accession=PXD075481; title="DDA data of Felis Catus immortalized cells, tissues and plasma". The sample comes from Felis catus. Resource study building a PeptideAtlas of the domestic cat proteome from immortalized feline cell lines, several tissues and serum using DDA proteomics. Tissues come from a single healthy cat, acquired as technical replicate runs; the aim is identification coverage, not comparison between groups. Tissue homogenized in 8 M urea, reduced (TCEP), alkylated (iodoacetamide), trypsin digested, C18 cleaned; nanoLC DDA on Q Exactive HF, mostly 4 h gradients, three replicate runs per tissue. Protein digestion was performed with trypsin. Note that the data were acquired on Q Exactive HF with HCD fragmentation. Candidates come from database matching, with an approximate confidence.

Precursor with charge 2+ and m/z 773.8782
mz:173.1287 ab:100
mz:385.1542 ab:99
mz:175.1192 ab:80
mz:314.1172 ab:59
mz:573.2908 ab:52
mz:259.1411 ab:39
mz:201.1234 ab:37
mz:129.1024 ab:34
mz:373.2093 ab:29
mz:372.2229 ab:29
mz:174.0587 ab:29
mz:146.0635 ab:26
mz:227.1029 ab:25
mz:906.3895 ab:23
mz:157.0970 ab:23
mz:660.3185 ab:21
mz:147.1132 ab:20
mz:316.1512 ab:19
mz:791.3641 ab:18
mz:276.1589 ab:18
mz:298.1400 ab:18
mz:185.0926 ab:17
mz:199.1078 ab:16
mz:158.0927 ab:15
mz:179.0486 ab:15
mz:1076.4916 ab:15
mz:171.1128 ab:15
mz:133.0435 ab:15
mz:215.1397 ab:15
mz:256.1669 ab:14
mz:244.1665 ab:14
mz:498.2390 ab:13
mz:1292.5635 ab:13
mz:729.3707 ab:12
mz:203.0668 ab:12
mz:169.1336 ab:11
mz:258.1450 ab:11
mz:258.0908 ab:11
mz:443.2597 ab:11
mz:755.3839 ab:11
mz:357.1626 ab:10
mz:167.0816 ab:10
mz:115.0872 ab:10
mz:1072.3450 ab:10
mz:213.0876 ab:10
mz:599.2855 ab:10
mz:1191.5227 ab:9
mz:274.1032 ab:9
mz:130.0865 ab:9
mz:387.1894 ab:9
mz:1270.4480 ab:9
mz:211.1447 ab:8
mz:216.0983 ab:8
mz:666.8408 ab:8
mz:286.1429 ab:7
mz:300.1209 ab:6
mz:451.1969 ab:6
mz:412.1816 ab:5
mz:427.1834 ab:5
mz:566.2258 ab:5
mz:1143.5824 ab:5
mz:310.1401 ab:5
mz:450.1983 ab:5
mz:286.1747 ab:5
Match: GVVTNGLDMSPAEEK (secure)
Modified residues: none | Formula: C64H107N17O25S | Mass error: +4.8 ppm | Matched intensity: 24% | Bonds covered: 9 of 14 | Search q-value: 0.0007 | Source protein: Neurofilament medium polypeptide (NEFM, A0ABI7YX24) | Location: 773-787 | Order taken from the database: G1-V2, T4-N5, G6-L7, P11-E13
What each peak is:
m/z 147.1132: y1
m/z 276.1589: y2
m/z 573.2908: y5
m/z 660.3185: y6
m/z 791.3641: y7
m/z 906.3895: y8
m/z 1076.4916: y10
m/z 157.0970: b2
m/z 256.1669: b3
m/z 130.0865: y1-NH3
m/z 258.1450: y2-H2O
m/z 387.1894: y3-H2O
m/z 129.1024: a2
m/z 286.1429: internal-GLD
m/z 298.1400: internal-PAE
m/z 427.1834: internal-PAEE